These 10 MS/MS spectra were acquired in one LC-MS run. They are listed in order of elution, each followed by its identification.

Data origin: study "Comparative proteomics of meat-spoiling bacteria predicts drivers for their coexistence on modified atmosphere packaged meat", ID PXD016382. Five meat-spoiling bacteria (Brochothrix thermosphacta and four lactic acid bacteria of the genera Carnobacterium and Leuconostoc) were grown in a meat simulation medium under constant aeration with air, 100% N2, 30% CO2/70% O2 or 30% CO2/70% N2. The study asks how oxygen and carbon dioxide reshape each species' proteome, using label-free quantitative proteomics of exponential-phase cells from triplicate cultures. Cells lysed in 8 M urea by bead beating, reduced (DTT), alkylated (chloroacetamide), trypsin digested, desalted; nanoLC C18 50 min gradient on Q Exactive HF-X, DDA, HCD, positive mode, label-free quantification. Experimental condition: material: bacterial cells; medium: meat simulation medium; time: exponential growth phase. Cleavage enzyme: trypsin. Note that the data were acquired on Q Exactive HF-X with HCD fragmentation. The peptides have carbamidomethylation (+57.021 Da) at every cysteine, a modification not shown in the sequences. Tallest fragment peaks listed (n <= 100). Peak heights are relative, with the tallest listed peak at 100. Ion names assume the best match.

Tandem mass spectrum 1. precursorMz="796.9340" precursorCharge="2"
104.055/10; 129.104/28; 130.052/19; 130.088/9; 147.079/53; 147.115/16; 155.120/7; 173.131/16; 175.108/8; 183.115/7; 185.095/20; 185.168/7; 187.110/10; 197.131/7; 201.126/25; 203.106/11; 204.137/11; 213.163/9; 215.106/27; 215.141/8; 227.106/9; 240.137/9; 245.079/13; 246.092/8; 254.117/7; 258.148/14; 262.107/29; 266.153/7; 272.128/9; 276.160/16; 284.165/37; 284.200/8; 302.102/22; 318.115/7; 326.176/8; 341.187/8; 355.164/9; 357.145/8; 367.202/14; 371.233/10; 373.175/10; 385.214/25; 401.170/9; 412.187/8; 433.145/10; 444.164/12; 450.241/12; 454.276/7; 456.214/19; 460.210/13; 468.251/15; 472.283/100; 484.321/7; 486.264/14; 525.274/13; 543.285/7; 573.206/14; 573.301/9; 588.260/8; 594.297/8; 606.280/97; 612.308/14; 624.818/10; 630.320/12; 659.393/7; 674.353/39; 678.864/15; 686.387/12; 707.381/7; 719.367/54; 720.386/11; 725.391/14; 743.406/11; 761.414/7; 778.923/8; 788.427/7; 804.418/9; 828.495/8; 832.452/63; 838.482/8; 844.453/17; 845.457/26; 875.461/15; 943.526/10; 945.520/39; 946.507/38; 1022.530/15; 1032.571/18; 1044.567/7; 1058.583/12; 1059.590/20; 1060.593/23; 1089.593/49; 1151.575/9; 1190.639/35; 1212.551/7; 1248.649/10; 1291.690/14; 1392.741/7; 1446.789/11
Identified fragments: 147.079 -> y1; 262.107 -> y2; 606.280 -> y5; 719.367 -> y6; 832.452 -> y7; 1032.571 -> y9; 1089.593 -> y10; 1190.639 -> y11; 1291.690 -> y12; 1392.741 -> y13; 201.126 -> b2; 761.414 -> b8; 1446.789 -> b14; 130.052 -> y1-NH3; 245.079 -> y2-NH3; 183.115 -> b2-H2O; 284.165 -> b3-H2O; 385.214 -> b4-H2O; 486.264 -> b5-H2O; 543.285 -> b6-H2O; 630.320 -> b7-H2O; 743.406 -> b8-H2O; 173.131 -> a2; 788.427 -> precursor-NH3++; 175.108 -> internal TT-CO; 185.095 -> internal TT-H2O; 203.106 -> internal TT; 240.137 -> internal GSI-H2O; 258.148 -> internal GSI; 371.233 -> internal GSIL; 460.210 -> internal KDTD
Interpretation: LSTTTGSILIKDTDQ
Reliability: firm
Chemical formula: C67H117N17O27
Error: +14.4 ppm
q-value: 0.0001
Residues whose order the peaks leave open: L1-S2, S7-I8, K11-T13
Looks chimeric with: VDEGMLTGESVPVEK/2 at m/z 795.40, with 147.115 -> y1; 215.106 -> b2; 276.160 -> y2; 401.170 -> b4; 472.283 -> y4; 844.453 -> y8; 1058.583 -> y10

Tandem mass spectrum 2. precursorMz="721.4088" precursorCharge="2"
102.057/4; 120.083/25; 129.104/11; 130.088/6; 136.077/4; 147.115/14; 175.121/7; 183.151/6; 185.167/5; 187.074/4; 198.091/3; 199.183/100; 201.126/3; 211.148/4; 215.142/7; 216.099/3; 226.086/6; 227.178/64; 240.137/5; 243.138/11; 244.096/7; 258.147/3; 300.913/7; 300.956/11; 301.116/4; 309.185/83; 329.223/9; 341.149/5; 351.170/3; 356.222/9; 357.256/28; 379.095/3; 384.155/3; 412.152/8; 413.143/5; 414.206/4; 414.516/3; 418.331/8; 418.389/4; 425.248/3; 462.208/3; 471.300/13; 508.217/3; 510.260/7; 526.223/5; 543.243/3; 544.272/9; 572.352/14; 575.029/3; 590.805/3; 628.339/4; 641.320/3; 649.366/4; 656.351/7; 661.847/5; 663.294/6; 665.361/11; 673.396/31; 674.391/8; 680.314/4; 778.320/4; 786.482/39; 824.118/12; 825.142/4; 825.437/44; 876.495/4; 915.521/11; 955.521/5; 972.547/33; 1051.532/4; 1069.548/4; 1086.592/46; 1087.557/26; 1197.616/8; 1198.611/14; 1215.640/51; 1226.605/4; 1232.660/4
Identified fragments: 147.115 -> y1; 357.256 -> y3; 471.300 -> y4; 572.352 -> y5; 673.396 -> y6; 786.482 -> y7; 915.521 -> y8; 972.547 -> y9; 1086.592 -> y10; 1215.640 -> y11; 227.178 -> b2; 356.222 -> b3; 129.104 -> y1-H2O; 130.088 -> y1-NH3; 955.521 -> y9-NH3; 1197.616 -> y11-H2O; 1198.611 -> y11-NH3; 656.351 -> y12-NH3++; 510.260 -> b5-NH3; 199.183 -> a2; 183.151 -> internal PI-CO; 187.074 -> internal GE; 198.091 -> internal TN-H2O; 211.148 -> internal PI; 215.142 -> internal LT; 216.099 -> internal TN; 226.086 -> internal EN-H2O; 243.138 -> internal LE; 244.096 -> internal EN; 301.116 -> internal ENG; 414.206 -> internal LENG; 102.057 -> imm(E)
Interpretation: LLENGELTTNPIK
Reliability: firm
Chemical formula: C63H108N16O22
Error: +14.3 ppm
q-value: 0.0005
Residues whose order the peaks leave open: P11-I12

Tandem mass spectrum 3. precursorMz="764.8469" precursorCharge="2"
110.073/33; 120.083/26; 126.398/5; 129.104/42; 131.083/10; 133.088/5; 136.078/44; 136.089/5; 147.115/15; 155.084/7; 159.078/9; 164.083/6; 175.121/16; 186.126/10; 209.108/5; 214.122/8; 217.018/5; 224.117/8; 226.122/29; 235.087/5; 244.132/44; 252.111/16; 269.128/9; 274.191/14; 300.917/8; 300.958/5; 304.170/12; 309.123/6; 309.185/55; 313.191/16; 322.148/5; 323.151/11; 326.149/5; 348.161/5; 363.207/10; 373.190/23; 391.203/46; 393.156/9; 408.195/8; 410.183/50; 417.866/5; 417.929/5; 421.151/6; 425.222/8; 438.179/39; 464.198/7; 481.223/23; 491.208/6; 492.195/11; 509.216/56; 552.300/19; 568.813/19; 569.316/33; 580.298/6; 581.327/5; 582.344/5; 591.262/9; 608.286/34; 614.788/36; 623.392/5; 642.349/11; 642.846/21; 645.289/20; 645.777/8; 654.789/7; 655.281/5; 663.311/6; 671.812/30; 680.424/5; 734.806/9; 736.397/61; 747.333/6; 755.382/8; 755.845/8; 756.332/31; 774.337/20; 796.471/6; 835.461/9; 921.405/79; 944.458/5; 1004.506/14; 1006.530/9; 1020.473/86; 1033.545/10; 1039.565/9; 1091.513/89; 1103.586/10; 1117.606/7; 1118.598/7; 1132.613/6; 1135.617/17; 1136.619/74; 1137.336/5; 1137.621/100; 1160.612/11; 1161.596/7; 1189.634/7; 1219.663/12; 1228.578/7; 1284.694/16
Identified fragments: 175.121 -> y1; 645.289 -> y4; 774.337 -> y5; 921.405 -> y6; 1020.473 -> y7; 1091.513 -> y8; 1228.578 -> y9; 614.788 -> y9++; 671.812 -> y10++; 438.179 -> b4; 509.216 -> b5; 608.286 -> b6; 421.151 -> b4-NH3; 491.208 -> b5-H2O; 492.195 -> b5-NH3; 591.262 -> b6-NH3; 159.078 -> a2; 410.183 -> a4; 481.223 -> a5; 755.845 -> precursor-H2O++; 756.332 -> precursor-NH3++; 323.151 -> internal NHA; 110.073 -> imm(H); 120.083 -> imm(F); 136.078 -> imm(Y)
Interpretation: ADNHAVFECYFR
Reliability: firm
Chemical formula: C68H93N19O20S
Error: +14.9 ppm
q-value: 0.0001
Residues whose order the peaks leave open: A1-D2, C9-F11
Looks chimeric with: SAYSTGKPALGVGPGNVPSYIEK/3 at m/z 764.74, with 147.115 -> y1; 736.397 -> y6; 1006.530 -> y9; 1033.545 -> b11; 1103.586 -> y10; 1132.613 -> b12; 1160.612 -> y11; 1189.634 -> b13

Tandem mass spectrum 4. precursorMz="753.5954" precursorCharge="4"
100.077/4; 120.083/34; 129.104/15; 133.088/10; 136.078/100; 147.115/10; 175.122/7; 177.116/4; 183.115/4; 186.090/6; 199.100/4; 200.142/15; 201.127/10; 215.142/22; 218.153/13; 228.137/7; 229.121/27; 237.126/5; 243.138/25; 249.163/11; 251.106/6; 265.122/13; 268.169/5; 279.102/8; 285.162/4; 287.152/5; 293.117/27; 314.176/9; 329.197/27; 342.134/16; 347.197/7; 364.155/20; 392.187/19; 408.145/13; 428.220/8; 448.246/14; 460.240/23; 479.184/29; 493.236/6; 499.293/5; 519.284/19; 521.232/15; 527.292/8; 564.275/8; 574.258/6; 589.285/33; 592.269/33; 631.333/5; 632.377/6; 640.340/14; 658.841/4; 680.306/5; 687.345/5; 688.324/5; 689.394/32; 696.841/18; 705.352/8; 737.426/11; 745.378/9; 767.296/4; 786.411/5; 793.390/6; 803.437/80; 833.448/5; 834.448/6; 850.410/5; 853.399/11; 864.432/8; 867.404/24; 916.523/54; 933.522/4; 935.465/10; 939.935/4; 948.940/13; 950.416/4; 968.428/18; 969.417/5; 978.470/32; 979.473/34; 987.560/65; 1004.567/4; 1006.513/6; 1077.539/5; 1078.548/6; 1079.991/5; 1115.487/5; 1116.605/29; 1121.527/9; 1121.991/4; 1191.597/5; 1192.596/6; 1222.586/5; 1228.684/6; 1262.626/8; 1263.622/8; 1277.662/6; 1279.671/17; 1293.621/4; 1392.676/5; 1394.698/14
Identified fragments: 175.122 -> y1; 329.197 -> y3; 460.240 -> y4; 589.285 -> y5; 853.399 -> y7; 968.428 -> y8; 200.142 -> b2; 527.292 -> b5; 1392.676 -> b13; 696.841 -> b13++; 867.404 -> b16++; 948.940 -> b17++; 1079.991 -> b19++; 950.416 -> y8-H2O; 183.115 -> b2-NH3; 688.324 -> b13-NH3++; 939.935 -> b17-H2O++; 1121.991 -> b20-NH3++; 499.293 -> a5; 342.134 -> internal PED; 364.155 -> internal FDT; 408.145 -> internal EDY; 767.296 -> internal PEDYFD; 120.083 -> imm(F); 136.078 -> imm(Y)
Interpretation: AKETPIDHTNGPMPEDYFDTYEMPGR
Reliability: good
Chemical formula: C131H191N33O45S2
Error: +13.7 ppm
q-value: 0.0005
Residues whose order the peaks leave open: A1-K2, E3-P5, I6-M13, P14-D16, T20-Y21, P24-G25
Looks chimeric with: IDYEAINGLATEAK/2 at m/z 754.39, with 147.115 -> y1; 218.153 -> y2; 229.121 -> b2; 347.197 -> y3; 392.187 -> b3; 448.246 -> y4; 519.284 -> y5; 521.232 -> b4; 592.269 -> b5; 689.394 -> y7; 705.352 -> b6; 803.437 -> y8; 916.523 -> y9; 987.560 -> y10; 1116.605 -> y11; 1279.671 -> y12; 1394.698 -> y13

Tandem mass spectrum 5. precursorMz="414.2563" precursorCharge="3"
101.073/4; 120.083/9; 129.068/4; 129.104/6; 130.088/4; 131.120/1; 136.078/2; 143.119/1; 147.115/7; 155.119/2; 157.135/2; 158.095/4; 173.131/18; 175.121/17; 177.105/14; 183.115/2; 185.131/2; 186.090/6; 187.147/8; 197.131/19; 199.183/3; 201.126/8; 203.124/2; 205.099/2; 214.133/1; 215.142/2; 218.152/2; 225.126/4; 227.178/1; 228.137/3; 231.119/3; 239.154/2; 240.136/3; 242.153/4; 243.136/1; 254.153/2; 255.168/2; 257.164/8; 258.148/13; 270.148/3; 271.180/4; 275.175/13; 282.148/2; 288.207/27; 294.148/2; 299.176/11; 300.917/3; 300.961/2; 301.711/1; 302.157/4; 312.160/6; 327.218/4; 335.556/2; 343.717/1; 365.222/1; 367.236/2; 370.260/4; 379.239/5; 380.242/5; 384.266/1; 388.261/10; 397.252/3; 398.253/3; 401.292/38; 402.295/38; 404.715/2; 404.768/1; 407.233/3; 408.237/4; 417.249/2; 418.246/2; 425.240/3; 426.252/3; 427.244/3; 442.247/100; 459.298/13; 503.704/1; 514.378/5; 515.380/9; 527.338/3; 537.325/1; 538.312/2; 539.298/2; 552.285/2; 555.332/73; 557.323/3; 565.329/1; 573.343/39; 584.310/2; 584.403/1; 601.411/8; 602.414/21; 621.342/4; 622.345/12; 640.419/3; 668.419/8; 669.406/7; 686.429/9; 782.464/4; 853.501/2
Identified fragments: 147.115 -> y1; 275.175 -> y2; 388.261 -> y3; 459.298 -> y4; 573.343 -> y5; 686.429 -> y6; 343.717 -> y6++; 214.133 -> b2; 327.218 -> b3; 442.247 -> b4; 555.332 -> b5; 668.419 -> b6; 782.464 -> b7; 853.501 -> b8; 129.104 -> y1-H2O; 130.088 -> y1-NH3; 257.164 -> y2-H2O; 258.148 -> y2-NH3; 669.406 -> y6-NH3; 537.325 -> b5-H2O; 418.246 -> b8-H2O++; 527.338 -> a5; 640.419 -> a6; 157.135 -> internal AL-CO; 158.095 -> internal NA-CO; 185.131 -> internal AL; 186.090 -> internal NA; 199.183 -> internal IL-CO; 227.178 -> internal IL; 228.137 -> internal LN; 242.153 -> internal LQ; 299.176 -> internal LNA; 101.073 -> imm(Q)
Interpretation: RGLDILNALQK
Reliability: firm
Chemical formula: C54H97N17O16
Error: +13.8 ppm
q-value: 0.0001
Residues whose order the peaks leave open: R1-G2

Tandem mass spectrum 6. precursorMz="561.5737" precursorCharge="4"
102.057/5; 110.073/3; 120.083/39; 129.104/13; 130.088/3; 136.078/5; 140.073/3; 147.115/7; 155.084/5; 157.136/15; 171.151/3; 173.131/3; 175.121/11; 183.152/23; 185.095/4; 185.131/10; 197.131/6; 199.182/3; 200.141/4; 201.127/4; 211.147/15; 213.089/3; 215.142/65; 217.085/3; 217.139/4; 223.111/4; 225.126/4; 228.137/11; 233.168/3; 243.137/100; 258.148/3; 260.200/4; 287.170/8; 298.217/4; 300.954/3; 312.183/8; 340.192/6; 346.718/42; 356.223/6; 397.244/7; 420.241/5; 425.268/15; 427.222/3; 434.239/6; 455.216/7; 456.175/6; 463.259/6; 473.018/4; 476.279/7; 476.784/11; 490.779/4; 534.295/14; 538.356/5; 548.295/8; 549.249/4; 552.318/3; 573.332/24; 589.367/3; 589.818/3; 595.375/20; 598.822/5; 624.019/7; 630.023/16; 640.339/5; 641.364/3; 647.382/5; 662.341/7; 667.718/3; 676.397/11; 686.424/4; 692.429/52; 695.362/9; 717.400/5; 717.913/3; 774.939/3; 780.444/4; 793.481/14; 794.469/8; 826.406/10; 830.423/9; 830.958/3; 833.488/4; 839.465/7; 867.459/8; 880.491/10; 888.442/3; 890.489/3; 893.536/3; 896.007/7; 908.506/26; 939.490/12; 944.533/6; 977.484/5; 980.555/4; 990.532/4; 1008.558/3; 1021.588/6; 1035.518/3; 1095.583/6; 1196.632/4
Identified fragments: 175.121 -> y1; 312.183 -> y2; 425.268 -> y3; 538.356 -> y4; 595.375 -> y5; 692.429 -> y6; 346.718 -> y6++; 793.481 -> y7; 397.244 -> y7++; 908.506 -> y8; 1021.588 -> y9; 774.939 -> y14++; 839.465 -> y15++; 896.007 -> y16++; 944.533 -> y17++; 630.023 -> y17+++; 667.718 -> y18+++; 243.137 -> b2; 356.223 -> b3; 867.459 -> b8; 890.489 -> y8-H2O; 225.126 -> b2-H2O; 215.142 -> a2; 155.084 -> internal PG; 183.152 -> internal IP-CO; 200.141 -> internal NL-CO; 211.147 -> internal IP; 217.085 -> internal DT; 228.137 -> internal NL; 340.192 -> internal EIP; 427.222 -> internal IDTP; 455.216 -> internal PLED; 640.339 -> internal PLEDGK; 102.057 -> imm(E); 110.073 -> imm(H)
Interpretation: IEIPLEDGKNLIDTPGIIHR
Reliability: firm
Chemical formula: C100H167N27O31
Error: +14.9 ppm
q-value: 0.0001
Residues whose order the peaks leave open: I1-E2, D7-G8, K9-L11

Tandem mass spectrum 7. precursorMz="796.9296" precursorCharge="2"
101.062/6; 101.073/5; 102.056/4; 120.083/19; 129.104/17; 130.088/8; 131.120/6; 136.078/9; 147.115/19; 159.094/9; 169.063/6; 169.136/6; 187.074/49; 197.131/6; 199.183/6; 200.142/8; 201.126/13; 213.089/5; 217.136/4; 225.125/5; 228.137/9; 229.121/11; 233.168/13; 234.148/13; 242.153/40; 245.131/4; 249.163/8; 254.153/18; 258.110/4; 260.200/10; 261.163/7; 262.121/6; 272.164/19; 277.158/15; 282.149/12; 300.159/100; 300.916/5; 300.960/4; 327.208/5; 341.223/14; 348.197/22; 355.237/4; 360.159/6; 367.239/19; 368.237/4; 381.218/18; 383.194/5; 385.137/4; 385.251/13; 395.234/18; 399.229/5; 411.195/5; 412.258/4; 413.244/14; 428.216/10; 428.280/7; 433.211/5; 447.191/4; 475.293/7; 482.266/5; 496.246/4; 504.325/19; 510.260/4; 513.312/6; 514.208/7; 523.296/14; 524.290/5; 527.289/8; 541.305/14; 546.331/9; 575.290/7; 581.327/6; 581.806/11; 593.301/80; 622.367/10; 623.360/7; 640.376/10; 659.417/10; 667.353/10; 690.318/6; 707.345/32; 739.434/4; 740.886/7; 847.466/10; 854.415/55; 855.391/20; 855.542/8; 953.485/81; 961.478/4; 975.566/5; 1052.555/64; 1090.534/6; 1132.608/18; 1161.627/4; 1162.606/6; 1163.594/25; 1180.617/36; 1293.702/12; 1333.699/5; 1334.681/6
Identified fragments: 147.115 -> y1; 234.148 -> y2; 381.218 -> y3; 496.246 -> y4; 593.301 -> y5; 707.345 -> y6; 854.415 -> y7; 953.485 -> y8; 1052.555 -> y9; 1180.617 -> y10; 1293.702 -> y11; 187.074 -> b2; 300.159 -> b3; 413.244 -> b4; 541.305 -> b5; 640.376 -> b6; 129.104 -> y1-H2O; 130.088 -> y1-NH3; 575.290 -> y5-H2O; 690.318 -> y6-NH3; 1162.606 -> y10-H2O; 1163.594 -> y10-NH3; 581.806 -> y10-H2O++; 169.063 -> b2-H2O; 282.149 -> b3-H2O; 395.234 -> b4-H2O; 523.296 -> b5-H2O; 622.367 -> b6-H2O; 102.056 -> a1; 272.164 -> a3; 385.251 -> a4; 513.312 -> a5; 200.142 -> internal QV-CO; 213.089 -> internal PD; 228.137 -> internal QV; 242.153 -> internal IQ; 262.121 -> internal FN; 327.208 -> internal QVV; 341.223 -> internal IQV; 355.237 -> internal IIQ; 360.159 -> internal PDF; 412.258 -> internal GIIQ; 447.191 -> internal PDFS; 101.073 -> imm(Q); 120.083 -> imm(F)
Interpretation: EGIIQVVFNPDFSK
Reliability: firm
Chemical formula: C74H113N17O22
Error: +12.6 ppm
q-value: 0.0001
Residues whose order the peaks leave open: E1-G2

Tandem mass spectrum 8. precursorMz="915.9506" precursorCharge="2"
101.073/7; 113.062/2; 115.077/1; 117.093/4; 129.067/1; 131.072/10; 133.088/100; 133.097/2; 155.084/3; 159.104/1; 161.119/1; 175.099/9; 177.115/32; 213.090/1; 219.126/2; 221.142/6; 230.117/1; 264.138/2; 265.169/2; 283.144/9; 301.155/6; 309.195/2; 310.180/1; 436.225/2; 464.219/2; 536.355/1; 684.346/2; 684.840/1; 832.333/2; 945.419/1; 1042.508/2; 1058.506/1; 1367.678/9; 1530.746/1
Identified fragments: 310.180 -> y2; 536.355 -> y4; 1042.508 -> y8; 1367.678 -> y11; 684.346 -> y11++; 1530.746 -> y12; 301.155 -> b3; 464.219 -> b4; 155.084 -> b2-H2O; 283.144 -> b3-H2O; 436.225 -> a4; 101.073 -> imm(Q)
Interpretation: ATQYPDIEMMDILYK
Reliability: good
Chemical formula: C82H127N17O26S2
Error: +15.7 ppm
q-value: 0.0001
Residues whose order the peaks leave open: A1-Q3, P5-I7, E8-D11, Y14-K15

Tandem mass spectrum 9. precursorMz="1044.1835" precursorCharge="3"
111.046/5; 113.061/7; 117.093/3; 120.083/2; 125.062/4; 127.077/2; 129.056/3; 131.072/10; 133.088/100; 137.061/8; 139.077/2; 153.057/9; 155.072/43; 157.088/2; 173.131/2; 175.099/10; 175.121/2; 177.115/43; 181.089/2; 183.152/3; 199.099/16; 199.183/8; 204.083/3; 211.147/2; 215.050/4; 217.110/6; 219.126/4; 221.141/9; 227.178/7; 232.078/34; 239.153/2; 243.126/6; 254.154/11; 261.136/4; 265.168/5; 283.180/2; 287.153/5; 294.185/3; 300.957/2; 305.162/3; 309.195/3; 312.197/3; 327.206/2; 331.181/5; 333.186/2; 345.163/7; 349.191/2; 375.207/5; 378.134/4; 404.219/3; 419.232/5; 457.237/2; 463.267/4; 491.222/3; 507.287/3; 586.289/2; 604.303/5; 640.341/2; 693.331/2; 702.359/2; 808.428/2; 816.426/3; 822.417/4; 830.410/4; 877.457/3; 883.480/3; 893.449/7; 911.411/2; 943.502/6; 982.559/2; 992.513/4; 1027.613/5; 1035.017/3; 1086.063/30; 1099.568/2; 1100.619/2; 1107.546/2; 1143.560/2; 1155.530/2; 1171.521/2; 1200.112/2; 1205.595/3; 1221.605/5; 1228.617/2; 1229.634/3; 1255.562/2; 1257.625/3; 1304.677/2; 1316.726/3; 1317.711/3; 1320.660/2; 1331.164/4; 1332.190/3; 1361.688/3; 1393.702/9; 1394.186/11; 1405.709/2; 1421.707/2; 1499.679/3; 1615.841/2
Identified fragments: 404.219 -> y4; 822.417 -> y8; 893.449 -> y9; 992.513 -> y10; 1107.546 -> y11; 1320.660 -> y13; 1421.707 -> y14; 816.426 -> y16++; 1393.702 -> y26++; 232.078 -> b2; 345.163 -> b3; 1255.562 -> b11; 1499.679 -> b13; 702.359 -> y14-H2O++; 1361.688 -> y26-CH4SO++; 204.083 -> a2; 120.083 -> imm(F)
Interpretation: ACIPEESIHSMPFPITVNDVASAIM[Oxidation]AADK
Reliability: good
Chemical formula: C135H216N34O45S3
Error: +14.9 ppm
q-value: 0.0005
Residues whose order the peaks leave open: A1-C2, P4-M11, P12-F13, P14-I15, V17-N18, S22-M25, A26-K29

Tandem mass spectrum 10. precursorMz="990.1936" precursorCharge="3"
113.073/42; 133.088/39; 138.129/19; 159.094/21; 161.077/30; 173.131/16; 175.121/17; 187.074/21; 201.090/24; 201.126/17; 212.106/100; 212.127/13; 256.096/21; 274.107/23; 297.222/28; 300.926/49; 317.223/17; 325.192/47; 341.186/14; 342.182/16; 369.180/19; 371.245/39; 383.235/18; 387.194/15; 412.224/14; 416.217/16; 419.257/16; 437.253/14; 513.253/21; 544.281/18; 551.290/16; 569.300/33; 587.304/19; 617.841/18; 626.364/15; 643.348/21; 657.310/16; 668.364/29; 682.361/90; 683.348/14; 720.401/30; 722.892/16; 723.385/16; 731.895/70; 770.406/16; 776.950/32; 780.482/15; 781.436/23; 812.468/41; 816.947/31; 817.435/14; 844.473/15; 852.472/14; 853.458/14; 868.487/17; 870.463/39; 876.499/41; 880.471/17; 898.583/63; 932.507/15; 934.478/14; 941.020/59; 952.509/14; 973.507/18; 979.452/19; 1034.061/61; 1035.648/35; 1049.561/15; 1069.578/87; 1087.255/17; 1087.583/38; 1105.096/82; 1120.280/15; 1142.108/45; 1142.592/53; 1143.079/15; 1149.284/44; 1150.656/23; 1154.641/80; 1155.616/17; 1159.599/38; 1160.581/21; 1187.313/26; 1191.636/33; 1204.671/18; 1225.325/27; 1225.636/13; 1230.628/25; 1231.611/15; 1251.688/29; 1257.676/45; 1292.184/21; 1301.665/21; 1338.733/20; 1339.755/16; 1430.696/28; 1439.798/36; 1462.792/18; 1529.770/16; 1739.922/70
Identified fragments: 317.223 -> y3; 626.364 -> y6; 844.473 -> y8; 973.507 -> y9; 1159.599 -> y11; 1230.628 -> y12; 1301.665 -> y13; 1430.696 -> y14; 1529.770 -> y15; 1739.922 -> y17; 870.463 -> y17++; 934.478 -> y18++; 1142.108 -> y23++; 1191.636 -> y24++; 187.074 -> b2; 274.107 -> b3; 387.194 -> b4; 587.304 -> b6; 1439.798 -> b15; 437.253 -> y4-NH3; 1105.096 -> y22-NH3++; 256.096 -> b3-H2O; 369.180 -> b4-H2O; 569.300 -> b6-H2O; 668.364 -> b7-H2O
Interpretation: GESITVVGSSALQPLVEAAGEEFATAHLGK
Reliability: good
Chemical formula: C130H210N34O45
Error: +13.5 ppm
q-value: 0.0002
Residues whose order the peaks leave open: G1-E2, T5-V6, G8-L12, P14-L15, G20-E21, F23-A24, T25-H27, L28-K30